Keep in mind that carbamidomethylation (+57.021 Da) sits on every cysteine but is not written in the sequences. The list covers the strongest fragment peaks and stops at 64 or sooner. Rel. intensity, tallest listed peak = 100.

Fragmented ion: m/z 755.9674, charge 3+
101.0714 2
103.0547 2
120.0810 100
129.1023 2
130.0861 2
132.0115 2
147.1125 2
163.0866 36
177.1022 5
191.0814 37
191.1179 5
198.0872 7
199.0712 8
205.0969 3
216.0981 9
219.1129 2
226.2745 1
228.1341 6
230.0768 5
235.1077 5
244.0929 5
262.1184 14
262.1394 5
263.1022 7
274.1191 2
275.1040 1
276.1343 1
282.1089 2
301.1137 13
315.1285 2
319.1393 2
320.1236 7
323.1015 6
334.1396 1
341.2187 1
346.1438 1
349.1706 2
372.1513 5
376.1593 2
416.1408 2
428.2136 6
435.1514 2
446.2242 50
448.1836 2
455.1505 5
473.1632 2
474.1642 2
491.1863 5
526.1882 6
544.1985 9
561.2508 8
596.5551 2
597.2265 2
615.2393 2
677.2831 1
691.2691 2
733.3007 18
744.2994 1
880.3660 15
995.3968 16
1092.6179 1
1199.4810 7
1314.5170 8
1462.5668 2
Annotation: 120.08 [F immonium]; 129.10 [y1-H2O]; 130.09 [y1-NH3]; 147.11 [y1]; 163.09 [a1]; 177.10 [int GF-CO]; 191.08 [b1]; 191.12 [int AF-CO]; 205.10 [int GF]; 219.11 [int AF]; 230.08 [int GGD]; 235.11 [int FD-CO]; 244.09 [int GDA]; 262.12 [b2]; 262.14 [y2]; 263.10 [int FD]; 301.11 [int AGGD]; 315.13 [int AGDA]; 319.14 [b3]; 320.12 [int FDG]; 334.14 [int DAF]; 349.17 [y3]; 376.16 [b4]; 428.21 [y4-H2O]; 435.15 [int DGFD]; 446.22 [y4]; 491.19 [b5]; 561.25 [y5]; 733.30 [y7]; 880.37 [y8]; 995.40 [y9]; 1199.48 [y11]; 1314.52 [y12]
Sequences that fit:
#1 (carb)-FAGGDAGDAFDGFDFGDDPSDK, probability 99%
Modifications: carbamylation on the N-terminus
Elemental formula: C98H128N24O39
Theoretical neutral mass: 2264.8771 Da
Matched intensity: 80%
From protein: Fibrinogen gamma chain (FGG, P02679)
Residues: 307-328
Species: Homo sapiens
Residues whose order the peaks leave open: A6-F10, G12-F13, G16-D17

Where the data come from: Organism(s): Homo sapiens. Tissue lysis, tryptic digestion, phosphopeptide enrichment, LC-MS/MS on a Q Exactive. Sample details: method: Q Exactive. Fragmentation: HCD.